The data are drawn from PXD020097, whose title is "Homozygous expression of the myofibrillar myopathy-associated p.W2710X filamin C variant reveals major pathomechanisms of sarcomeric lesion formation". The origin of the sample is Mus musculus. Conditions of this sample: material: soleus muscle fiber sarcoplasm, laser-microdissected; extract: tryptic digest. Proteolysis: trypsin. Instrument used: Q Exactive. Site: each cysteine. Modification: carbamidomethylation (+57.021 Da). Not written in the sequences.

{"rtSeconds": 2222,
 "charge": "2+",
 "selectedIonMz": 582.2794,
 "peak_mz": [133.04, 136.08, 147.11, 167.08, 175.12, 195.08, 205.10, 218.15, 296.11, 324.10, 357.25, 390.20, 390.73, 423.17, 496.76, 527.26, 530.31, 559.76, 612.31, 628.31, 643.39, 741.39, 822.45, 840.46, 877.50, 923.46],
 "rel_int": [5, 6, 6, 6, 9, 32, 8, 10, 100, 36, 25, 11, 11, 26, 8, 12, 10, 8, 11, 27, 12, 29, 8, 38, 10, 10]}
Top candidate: CYVITHGDAK
How sure: 0.99
Theoretical neutral mass: 1162.5441 Da; Matched intensity: 66%; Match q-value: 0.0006; Observed mass: 1162.544 Da
Fragment matches: 133.04 [a1], 136.08 [immonium Y], 147.11 [y1], 218.15 [y2], 296.11 [a2], 324.10 [b2], 390.20 [y4], 423.17 [b3], 527.26 [y5], 628.31 [y6], 741.39 [y7], 822.45 [y8-18], 840.46 [y8]